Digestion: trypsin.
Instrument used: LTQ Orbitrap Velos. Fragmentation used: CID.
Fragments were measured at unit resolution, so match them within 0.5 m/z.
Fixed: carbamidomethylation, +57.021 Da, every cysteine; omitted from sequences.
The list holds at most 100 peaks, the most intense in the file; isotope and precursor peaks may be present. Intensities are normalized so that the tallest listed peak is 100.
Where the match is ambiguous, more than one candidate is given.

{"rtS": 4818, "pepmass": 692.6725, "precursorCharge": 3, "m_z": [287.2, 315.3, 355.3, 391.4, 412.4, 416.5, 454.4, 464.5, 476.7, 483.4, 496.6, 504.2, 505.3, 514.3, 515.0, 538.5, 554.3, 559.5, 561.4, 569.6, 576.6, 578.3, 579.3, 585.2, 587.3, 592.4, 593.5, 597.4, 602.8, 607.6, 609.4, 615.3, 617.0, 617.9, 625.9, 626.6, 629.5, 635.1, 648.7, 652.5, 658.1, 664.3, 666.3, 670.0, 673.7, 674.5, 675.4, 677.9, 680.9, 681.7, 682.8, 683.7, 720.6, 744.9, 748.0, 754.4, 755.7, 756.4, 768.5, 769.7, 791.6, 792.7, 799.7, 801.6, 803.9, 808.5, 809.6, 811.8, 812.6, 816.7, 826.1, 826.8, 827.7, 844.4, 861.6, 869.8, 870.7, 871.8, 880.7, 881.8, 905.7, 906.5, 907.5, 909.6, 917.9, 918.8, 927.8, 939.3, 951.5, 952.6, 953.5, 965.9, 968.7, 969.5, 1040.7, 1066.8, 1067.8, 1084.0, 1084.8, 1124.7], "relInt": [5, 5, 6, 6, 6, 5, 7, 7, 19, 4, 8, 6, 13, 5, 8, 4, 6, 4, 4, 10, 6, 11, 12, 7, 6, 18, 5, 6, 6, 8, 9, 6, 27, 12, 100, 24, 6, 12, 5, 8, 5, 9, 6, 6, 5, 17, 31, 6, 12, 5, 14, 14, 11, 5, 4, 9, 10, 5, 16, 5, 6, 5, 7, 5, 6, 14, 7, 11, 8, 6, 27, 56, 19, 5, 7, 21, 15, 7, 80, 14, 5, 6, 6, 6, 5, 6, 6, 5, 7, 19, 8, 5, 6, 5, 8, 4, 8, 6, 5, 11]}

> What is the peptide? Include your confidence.
  LQIVDEGAPSGGPSSDMFLR: 99%

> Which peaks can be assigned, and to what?
625.9 y(12)++, 826.8 b(8), 617.0 y(12)-H2O++, 952.6 y(8), 827.7 b(8) M+1, 768.5 y(6), 808.5 b(8)-H2O, 811.8 y(16)++, 1124.7 b(12), 569.6 b(5), 754.4 y(15)++, 953.5 y(8) M+1, 809.6 b(8)-H2O M+1, 454.4 b(4), 355.3 b(3), 769.7 y(6) M+1

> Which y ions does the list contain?
y6, y8, y12, y15 and y16.

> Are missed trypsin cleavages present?
Zero missed sites.